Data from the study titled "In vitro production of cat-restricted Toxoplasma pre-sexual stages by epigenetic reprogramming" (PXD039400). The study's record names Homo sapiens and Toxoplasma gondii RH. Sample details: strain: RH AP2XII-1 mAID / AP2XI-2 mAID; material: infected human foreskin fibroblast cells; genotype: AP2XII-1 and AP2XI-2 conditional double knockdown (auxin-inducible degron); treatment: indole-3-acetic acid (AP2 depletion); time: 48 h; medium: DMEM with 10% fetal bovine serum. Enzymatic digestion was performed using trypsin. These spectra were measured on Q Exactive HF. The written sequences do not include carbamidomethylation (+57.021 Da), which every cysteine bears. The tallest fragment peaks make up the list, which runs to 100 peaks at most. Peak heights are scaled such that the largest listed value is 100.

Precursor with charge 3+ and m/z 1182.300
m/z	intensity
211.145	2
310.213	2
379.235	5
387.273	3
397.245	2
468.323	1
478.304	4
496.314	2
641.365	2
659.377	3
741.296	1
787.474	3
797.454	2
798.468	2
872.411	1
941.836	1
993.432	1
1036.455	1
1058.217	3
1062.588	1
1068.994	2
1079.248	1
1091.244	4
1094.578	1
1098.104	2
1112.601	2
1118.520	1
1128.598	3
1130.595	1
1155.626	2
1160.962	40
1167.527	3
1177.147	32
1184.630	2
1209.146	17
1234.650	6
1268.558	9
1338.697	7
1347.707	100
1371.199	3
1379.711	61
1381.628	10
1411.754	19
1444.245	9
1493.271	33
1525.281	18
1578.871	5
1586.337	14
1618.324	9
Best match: PLVSVYKPEDGTASGTSLM[Oxidation]PSVFLSPLRPDLVR
Estimated confidence: good, 90%
Next best: -
PTMs: oxidation on M19
Calculated monoisotopic mass: 3543.8647 Da
Intensity explained: 66%
Bonds covered: 9 of 32
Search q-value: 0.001
Precursor neutral mass: 3543.878 Da
Assigned peaks: y3 387.273, y14 2+ 798.468, y23 2+ 1209.146, y26 2+ 1379.711, y28 2+ 1525.281, b2 211.145, b3 310.213, b4 397.245, b5 496.314, b6 659.377, b7 787.474, b10 1128.598, y23-CH4SO 2+ 1177.147, y26-CH4SO 2+ 1347.707, y26-NH3 2+ 1371.199, b4-H2O 379.235, b5-H2O 478.304, b6-H2O 641.365, a5 468.323, parent-CH4SO 3+ 1160.962